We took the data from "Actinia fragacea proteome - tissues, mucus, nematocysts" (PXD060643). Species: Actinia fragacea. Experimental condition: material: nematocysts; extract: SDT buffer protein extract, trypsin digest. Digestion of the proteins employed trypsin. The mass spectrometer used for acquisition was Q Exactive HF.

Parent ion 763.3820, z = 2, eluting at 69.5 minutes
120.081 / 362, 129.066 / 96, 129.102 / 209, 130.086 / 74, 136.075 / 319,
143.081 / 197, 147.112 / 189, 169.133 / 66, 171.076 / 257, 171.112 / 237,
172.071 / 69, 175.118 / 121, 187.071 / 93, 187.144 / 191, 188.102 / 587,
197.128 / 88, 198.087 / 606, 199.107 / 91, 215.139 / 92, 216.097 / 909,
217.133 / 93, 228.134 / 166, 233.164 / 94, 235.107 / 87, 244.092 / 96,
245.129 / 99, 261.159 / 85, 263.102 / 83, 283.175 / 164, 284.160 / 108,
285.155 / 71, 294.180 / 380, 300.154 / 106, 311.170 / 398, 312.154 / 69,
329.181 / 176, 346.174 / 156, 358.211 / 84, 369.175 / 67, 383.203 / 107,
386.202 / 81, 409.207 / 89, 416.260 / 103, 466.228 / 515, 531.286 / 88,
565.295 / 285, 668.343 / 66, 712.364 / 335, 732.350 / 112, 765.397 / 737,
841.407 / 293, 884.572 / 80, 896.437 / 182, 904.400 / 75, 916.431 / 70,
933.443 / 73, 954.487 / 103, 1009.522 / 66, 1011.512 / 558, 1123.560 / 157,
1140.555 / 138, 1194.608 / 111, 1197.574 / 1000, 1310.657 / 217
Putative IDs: {"NTIGEGLEFVGDFK": "almost certain, 99%"}
Mods: none; Formula: C69H104N16O23; Monoisotopic mass: 1524.7460 Da; Precursor mass error: +2.2 ppm; Share of listed intensity explained: 67%; Backbone bonds with an ion: 12 of 13; Protein: beta-N-acetylhexosaminidase (LOC116300354, A0A6P8IC66); Protein positions: 161-174; Observed mass: 1524.749 Da; Order not shown by the fragments: N1-T2
Annotation:
120.081 imm F
129.102 y1-H2O
130.086 y1-NH3
147.112 y1
171.112 int(IG)
187.071 int(GE)
187.144 int(TI-CO)
188.102 a2
197.128 int(TI-H2O)
198.087 b2-H2O
215.139 int(TI)
216.097 b2
235.107 int(DF-CO)
244.092 int(GEG)
263.102 int(DF)
294.180 y2
300.154 int(IGE)
311.170 b3-H2O
312.154 b3-NH3
329.181 b3
369.175 b4-NH3
386.202 b4
409.207 y3
466.228 y4
565.295 y5
712.364 y6
841.407 y7
954.487 y8
1011.512 y9
1140.555 y10
1197.574 y11
1310.657 y12
Probably co-isolated: TPFLMAGTNYANLMPHDLQR/3 at m/z 764.04, with y1 175.118, b2 199.107, b3 346.174, y3 416.260, y4 531.286, y5 668.343, y6 765.397, y7 896.437, b9 933.443, y8 1009.522, y9 1123.560, y10 1194.608